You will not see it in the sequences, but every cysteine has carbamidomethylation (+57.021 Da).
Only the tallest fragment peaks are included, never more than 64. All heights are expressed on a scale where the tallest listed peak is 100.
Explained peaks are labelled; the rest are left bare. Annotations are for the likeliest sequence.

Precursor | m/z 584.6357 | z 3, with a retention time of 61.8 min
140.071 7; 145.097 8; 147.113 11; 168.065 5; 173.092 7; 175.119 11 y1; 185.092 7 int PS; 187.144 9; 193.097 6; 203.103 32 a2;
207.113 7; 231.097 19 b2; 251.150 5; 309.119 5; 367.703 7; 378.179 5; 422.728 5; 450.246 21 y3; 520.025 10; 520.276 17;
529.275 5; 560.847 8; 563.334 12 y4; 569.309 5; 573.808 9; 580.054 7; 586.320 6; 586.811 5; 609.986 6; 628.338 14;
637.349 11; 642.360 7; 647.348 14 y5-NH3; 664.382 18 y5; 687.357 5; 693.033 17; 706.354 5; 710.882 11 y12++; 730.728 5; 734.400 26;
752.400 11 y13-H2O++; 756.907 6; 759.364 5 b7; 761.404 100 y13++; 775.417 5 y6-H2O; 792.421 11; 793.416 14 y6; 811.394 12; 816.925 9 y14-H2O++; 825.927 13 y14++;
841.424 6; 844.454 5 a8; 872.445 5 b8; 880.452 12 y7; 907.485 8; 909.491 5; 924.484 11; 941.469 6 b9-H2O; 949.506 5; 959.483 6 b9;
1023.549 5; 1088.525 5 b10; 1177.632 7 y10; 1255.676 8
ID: TETSRPSLSETLFQR [99%]
Mods: none | Formula: C74H122N22O27 | Monoisotopic mass: 1750.8850 Da | Precursor error: +0.2 ppm | Bond coverage: 11 of 14 | Protein: Phosphatidylinositol 3,4,5-trisphosphate 5-phosphatase 1 (INPP5D, Q92835) | Precursor neutral mass: 1750.885 Da | Order not fixed by the main ion series: S4-R5, P6-S7, F13-Q14

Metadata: The analysed material came from Homo sapiens. Recorded for this sample: strain: NB4; material: cells; medium: RPMI-1640; method: label-free nanoLC-MS/MS, Q Exactive, Top10 HCD. Fragmented by HCD.